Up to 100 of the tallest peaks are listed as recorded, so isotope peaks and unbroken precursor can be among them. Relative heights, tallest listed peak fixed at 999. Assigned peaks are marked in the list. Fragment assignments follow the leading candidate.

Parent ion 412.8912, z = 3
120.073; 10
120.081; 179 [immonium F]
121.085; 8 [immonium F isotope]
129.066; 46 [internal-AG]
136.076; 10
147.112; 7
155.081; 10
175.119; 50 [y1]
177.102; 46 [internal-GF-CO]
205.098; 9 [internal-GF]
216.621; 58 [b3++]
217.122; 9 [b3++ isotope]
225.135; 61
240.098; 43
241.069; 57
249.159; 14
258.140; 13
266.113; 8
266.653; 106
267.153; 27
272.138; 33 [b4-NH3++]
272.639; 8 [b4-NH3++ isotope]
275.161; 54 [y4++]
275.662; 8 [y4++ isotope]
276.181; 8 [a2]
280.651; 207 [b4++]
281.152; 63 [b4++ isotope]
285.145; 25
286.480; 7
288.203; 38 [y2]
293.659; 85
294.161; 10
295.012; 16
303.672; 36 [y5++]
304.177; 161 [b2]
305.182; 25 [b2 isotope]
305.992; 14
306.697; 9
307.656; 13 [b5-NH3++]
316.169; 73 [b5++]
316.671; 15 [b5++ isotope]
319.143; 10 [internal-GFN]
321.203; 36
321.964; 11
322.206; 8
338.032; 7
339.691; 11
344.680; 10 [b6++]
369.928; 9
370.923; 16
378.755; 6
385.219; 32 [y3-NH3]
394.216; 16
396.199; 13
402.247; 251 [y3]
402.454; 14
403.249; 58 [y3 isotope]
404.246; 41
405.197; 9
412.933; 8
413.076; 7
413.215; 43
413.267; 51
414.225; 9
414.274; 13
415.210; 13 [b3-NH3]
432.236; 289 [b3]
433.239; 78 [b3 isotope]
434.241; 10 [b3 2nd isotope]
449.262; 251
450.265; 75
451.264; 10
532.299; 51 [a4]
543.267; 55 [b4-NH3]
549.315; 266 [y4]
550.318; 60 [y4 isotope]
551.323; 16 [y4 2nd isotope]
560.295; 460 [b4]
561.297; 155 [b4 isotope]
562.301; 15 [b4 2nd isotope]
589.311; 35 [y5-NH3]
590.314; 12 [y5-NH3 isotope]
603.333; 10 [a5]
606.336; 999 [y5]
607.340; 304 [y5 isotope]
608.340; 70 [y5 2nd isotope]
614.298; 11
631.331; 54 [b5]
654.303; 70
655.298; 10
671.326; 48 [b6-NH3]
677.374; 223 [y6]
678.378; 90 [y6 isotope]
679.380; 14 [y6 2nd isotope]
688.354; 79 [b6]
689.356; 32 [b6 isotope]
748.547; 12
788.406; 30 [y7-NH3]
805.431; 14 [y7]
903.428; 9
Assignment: RFQQAGFNLR (prob. 0.99)
Modified residues: none; Monoisotopic mass: 1235.6523 Da; Intensity explained: 79%; Cleavages seen: 8 of 9; Source protein: Ubiquitin carboxyl-terminal hydrolase 16 (USP16, Q9Y5T5); Observed mass: 1235.652 Da; Order taken from the database: R1-F2

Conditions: The analysed material came from Homo sapiens. Proteins were subjected to digestion with trypsin. Fragmentation method: HCD.